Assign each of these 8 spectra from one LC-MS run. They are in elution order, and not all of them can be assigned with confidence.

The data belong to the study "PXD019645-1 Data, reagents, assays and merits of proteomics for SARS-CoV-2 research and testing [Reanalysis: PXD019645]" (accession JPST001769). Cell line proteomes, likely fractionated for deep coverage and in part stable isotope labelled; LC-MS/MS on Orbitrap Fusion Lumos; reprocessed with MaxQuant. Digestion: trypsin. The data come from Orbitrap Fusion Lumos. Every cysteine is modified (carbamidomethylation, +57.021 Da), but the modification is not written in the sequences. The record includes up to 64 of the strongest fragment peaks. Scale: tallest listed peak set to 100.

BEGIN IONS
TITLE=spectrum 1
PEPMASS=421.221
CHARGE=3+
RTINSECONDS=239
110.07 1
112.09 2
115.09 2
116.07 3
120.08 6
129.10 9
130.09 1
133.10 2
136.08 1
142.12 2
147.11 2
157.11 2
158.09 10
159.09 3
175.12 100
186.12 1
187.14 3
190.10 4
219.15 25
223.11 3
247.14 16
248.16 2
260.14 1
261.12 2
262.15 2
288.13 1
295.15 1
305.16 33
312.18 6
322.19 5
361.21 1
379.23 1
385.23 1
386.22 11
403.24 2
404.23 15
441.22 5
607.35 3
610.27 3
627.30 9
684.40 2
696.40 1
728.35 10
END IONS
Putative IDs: unidentified
Observed mass: 1260.641 Da

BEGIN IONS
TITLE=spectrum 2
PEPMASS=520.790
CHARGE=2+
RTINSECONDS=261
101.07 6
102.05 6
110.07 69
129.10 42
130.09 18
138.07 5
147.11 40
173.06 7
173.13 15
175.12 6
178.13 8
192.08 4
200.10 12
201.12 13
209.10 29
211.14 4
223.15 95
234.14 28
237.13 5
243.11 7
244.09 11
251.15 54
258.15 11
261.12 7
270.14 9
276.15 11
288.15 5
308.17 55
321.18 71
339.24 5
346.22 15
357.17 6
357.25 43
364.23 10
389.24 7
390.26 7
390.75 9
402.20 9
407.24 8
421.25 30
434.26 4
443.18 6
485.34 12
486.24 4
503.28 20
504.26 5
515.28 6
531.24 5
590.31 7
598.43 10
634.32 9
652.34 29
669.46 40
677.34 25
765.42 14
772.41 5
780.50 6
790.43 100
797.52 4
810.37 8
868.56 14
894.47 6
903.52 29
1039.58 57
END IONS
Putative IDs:
1. TVIHSINEK (65%)
2. TVIHSNIEK (10%)
3. HLKEEKEK (5%)
4. none of these (20%)
Observed mass: 1039.565 Da
Ion assignments (best match): {"102.05": "immonium E", "110.07": "immonium H", "129.10": "y1-H2O", "130.09": "y1-NH3", "147.11": "y1", "173.13": "a2", "201.12": "b2", "258.15": "y2-H2O", "276.15": "y2", "503.28": "y4", "590.31": "y5", "765.42": "b7", "894.47": "b8"}

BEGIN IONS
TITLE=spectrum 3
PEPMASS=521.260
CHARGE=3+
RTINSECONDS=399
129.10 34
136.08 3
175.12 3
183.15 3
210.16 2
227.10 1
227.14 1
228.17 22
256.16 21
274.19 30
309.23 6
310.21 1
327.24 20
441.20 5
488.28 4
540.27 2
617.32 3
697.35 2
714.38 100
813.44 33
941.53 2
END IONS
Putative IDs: unknown
Observed mass: 1560.758 Da

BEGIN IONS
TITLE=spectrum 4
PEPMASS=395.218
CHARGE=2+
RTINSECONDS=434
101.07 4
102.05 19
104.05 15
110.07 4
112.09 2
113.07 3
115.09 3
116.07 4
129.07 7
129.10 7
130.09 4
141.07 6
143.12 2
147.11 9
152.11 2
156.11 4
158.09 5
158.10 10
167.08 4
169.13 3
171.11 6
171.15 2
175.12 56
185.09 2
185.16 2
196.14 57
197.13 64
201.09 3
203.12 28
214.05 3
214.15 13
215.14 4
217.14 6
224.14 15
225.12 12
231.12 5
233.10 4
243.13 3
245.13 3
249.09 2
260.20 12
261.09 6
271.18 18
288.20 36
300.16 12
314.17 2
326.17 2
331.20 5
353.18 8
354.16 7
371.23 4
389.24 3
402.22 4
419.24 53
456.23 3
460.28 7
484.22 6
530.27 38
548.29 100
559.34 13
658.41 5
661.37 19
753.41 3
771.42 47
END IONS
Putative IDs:
1. GALEMIR (90%)
Mods: none
Observed mass: 788.421 Da
Ion assignments: {"101.07": "a2", "102.05": "immonium E", "104.05": "immonium M", "112.09": "immonium R-NH3", "129.07": "b2", "158.09": "y1-NH3", "175.12": "y1", "214.15": "a3", "215.14": "internal LE-CO", "217.14": "internal MI-CO", "224.14": "b3-H2O", "225.12": "internal LE-H2O", "233.10": "internal EM-CO", "243.13": "internal LE", "245.13": "internal MI", "261.09": "internal EM", "271.18": "y2-NH3", "288.20": "y2", "314.17": "internal ALE", "353.18": "b4-H2O", "402.22": "y3-NH3", "419.24": "y3", "484.22": "b5-H2O", "530.27": "y4-H2O", "548.29": "y4", "661.37": "y5"}
Looks chimeric with: MVVAELK/2 at m/z 395.23, with y1 147.11, b2 231.12, y2 260.20, y3 389.24, y4 460.28, y5 559.34, y6 658.41

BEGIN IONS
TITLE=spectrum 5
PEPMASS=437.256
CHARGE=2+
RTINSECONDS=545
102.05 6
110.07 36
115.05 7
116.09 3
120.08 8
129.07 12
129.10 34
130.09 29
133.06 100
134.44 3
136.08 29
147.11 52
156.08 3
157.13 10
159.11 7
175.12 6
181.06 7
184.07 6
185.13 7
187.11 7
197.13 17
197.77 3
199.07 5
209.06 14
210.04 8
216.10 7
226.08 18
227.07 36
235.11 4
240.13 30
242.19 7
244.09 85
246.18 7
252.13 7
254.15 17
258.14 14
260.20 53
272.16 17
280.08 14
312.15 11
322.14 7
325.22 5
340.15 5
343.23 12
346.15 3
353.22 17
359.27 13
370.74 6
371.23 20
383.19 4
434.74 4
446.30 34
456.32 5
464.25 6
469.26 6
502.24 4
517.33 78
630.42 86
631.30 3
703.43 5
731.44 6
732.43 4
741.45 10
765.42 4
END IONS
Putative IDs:
1. DQLASVLK (98%)
Mods: none
Observed mass: 872.497 Da
Ion assignments: {"129.10": "y1-H2O", "130.09": "y1-NH3", "147.11": "y1", "157.13": "internal LA-CO", "159.11": "internal SV-CO", "185.13": "internal LA", "187.11": "internal SV", "216.10": "a2", "226.08": "b2-H2O", "227.07": "b2-NH3", "240.13": "internal ASV-H2O", "242.19": "y2-H2O", "244.09": "b2", "254.15": "internal LAS-H2O", "258.14": "internal ASV", "260.20": "y2", "272.16": "internal LAS", "340.15": "b3-NH3", "359.27": "y3", "370.74": "y7-H2O^2+", "371.23": "y7-NH3^2+", "446.30": "y4", "517.33": "y5", "630.42": "y6", "741.45": "y7-NH3"}

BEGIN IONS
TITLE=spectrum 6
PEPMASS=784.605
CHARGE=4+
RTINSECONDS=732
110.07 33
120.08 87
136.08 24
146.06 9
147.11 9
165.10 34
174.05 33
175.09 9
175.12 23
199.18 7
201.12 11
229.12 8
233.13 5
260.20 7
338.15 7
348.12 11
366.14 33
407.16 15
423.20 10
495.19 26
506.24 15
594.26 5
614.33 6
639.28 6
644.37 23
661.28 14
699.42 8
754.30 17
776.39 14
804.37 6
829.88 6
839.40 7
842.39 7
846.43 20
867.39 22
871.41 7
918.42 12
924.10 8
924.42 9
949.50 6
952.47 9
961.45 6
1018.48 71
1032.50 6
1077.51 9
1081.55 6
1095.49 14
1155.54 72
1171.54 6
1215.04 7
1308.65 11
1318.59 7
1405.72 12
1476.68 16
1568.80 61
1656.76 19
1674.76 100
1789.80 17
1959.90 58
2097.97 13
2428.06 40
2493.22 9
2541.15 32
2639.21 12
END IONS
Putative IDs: no reliable match
Observed mass: 3134.391 Da

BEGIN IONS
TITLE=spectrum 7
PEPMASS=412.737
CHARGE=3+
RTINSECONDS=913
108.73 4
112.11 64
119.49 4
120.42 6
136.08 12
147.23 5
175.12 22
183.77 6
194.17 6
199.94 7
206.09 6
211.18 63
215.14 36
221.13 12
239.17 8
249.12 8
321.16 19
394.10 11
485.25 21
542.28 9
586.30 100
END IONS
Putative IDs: unassigned
Observed mass: 1235.189 Da

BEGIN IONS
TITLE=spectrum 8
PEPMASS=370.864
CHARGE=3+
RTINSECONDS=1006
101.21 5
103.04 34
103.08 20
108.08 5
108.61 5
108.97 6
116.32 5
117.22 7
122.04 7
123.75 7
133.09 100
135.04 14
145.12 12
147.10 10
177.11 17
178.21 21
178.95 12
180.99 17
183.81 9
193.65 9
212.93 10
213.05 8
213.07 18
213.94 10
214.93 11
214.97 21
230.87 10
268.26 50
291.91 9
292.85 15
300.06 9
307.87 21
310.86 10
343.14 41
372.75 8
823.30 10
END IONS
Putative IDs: unidentified
Observed mass: 1109.570 Da